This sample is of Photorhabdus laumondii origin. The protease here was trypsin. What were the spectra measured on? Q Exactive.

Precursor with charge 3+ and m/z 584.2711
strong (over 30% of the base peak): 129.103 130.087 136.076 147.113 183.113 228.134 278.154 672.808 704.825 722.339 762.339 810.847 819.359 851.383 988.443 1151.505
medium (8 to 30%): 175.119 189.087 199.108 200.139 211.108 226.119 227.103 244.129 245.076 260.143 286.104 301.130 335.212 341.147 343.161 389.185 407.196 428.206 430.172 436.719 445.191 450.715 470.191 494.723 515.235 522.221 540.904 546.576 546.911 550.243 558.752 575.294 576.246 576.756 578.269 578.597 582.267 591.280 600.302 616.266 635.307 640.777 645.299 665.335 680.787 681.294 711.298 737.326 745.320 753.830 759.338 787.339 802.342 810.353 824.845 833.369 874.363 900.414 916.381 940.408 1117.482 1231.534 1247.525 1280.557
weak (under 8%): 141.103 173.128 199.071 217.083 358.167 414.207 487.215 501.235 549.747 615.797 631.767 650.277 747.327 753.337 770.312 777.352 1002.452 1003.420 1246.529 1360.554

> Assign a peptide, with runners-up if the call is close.
1. LNDKEYHESIDEMK 99%

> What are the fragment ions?
y1-H2O 129.103, y2 278.154, y1 147.113, y6 722.339, y13^2 819.359, y12^2 762.339, y7 851.383, b11^2 672.808, y11^2 704.825, y1-NH3 130.087, Y immonium 136.076, b2 228.134, y13-NH3^2 810.847, y8 988.443, y9 1151.505, y3-H2O 389.185, y13^3 isotope 546.911, y3 407.196, y13^3 546.576, b12^2 737.326, b2-NH3 211.108, b7^2 450.715, y8^2 494.723, y4 522.221, b9^2 558.752, b8^2 515.235, y10 1280.557, int. YH 301.130, y10^2 640.777, precursor-NH3^3 578.597, int. DE 245.076, y5 635.307, b5 600.302, y7-H2O 833.369, int. EYH 430.172, b7 900.414, int. DK 244.129, b3 343.161, a2 200.139, int. ESID 445.191, b9-NH3^2 550.243, y13-H2O^2 810.353, y12-NH3^2 753.830, precursor-H2O^3 578.269, int. ES-CO 189.087, y2-H2O 260.143, b9-H2O^2 549.747, int. ES 217.083, y10-H2O^2 631.767, int. NDKE 487.215, int. NDK 358.167, int. ES-H2O 199.071, y12-H2O^2 753.337